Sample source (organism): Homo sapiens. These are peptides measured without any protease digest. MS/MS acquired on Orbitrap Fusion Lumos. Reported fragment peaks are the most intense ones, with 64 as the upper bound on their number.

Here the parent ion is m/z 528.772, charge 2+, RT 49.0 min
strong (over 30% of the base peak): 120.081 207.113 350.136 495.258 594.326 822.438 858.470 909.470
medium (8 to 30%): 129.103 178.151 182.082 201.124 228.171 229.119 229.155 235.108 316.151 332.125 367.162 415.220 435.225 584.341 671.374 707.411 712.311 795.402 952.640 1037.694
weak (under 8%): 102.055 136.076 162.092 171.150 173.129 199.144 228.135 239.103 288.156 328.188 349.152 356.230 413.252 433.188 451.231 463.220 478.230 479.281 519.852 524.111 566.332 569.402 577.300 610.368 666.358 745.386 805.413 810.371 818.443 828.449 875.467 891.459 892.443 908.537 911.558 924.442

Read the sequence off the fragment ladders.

The precursor's neutral mass is 1055.529 Da, given m/z 528.772 and charge 2+.

The y series goes from the C-terminus, and its starting value is water plus a proton (19.018):
y1 182.082: +163.064 = Y
y2 239.103: +57.021 = G
y3 367.162: +128.059 = Q
y4 495.258: +128.096 = K
y5 594.326: +99.068 = V
y6 707.411: +113.085 = L/I
y7 822.438: +115.027 = D
y8 909.470: +87.032 = S
Gap between the last y ion and the whole peptide (MH+): 147.07 = F

b ladder as read from the N-terminus, with a proton (1.007) as the base:
b2 235.108: +234.101 = possibly A + Y, or F + S, or H + P
b3 350.136: +115.028 = D
b4 463.220: +113.084 = L/I
b? 818.443: +355.223 = unidentified residues
b? 875.467: +57.024 = G
Going from the last b ion to the whole peptide (MH+ minus water): 163.06 = Y

With a calculated mass of 1055.529 Da, FSDIVKQGY is the matched peptide. Note that the steps do not separate L from I.

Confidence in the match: 99%
Peak identities: y1+ +Y 182.082; y2+ +G 239.103; y3+ +Q 367.162; y4+ +K 495.258; y5+ +V 594.326; y6+ +I 707.411; y7+ +D 822.438; y8+ +S 909.470; b2+ +FS 235.108; b3+ +D 350.136; b4+ +I 463.220; b7+ +VKQ 818.443; b8+ +G 875.467; y3-H2O+ 349.152; y4-NH3+ 478.230; y5-NH3+ 577.300; y7-NH3+ 805.413; y8-H2O+ 891.459; y8-NH3+ 892.443; b3-H2O+ 332.125; a2+ 207.113; a4+ 435.225; int(DI-CO) 201.124; int(VK) 228.171; int(DI) 229.119; int(SDI) 316.151; int(DIV) 328.188; int(VKQ) 356.230; int(VKQG) 413.252; int(SDIV) 415.220; immonium F 120.081; immonium Y 136.076